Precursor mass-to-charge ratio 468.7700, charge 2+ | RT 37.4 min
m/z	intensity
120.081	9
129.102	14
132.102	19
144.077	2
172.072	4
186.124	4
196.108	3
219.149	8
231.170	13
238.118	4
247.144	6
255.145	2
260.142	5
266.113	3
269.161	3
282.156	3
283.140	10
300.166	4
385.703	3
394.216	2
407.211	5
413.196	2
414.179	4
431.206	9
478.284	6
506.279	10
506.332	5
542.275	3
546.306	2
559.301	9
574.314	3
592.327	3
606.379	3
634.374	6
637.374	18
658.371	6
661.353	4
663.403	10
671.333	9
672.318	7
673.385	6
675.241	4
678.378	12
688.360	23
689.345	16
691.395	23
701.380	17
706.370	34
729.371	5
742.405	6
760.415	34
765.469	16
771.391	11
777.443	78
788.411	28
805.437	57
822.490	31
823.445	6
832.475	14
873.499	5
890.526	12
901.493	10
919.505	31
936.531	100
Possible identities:
1) NGKMKFVI, 99%
Chemical formula: C43H73N11O10S; Theoretical neutral mass: 935.5263 Da; Explained intensity: 64%; Bonds covered: 7 of 7; Residues the ladder does not order: none
Peak annotations: 120.081 = imm F | 132.102 = y1+ | 144.077 = a2+ | 172.072 = b2+ | 231.170 = y2+ | 282.156 = b3-H2O+ | 283.140 = b3-NH3+ | 300.166 = b3+ | 394.216 = b7-H2O++ | 407.211 = int(MKF) | 413.196 = b4-H2O+ | 414.179 = b4-NH3+ | 431.206 = b4+ | 506.279 = int(MKFV) | 506.332 = y4+ | 542.275 = b5-NH3+ | 559.301 = b5+ | 637.374 = y5+ | 678.378 = a6+ | 688.360 = b6-H2O+ | 689.345 = b6-NH3+ | 706.370 = b6+ | 765.469 = y6+ | 777.443 = a7+ | 788.411 = b7-NH3+ | 805.437 = b7+ | 822.490 = y7+ | 936.531 = precursor+

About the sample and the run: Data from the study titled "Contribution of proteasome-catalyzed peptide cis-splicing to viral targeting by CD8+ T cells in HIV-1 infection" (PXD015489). Sample organism: Homo sapiens. Conditions of this sample: strain: C8166; material: T cell line cells; treatment: uninfected; extract: HLA class I-bound peptides (W6/32 immunoprecipitation). No enzymatic digestion preceded the measurement of these peptides. Recorded on Orbitrap Fusion Lumos.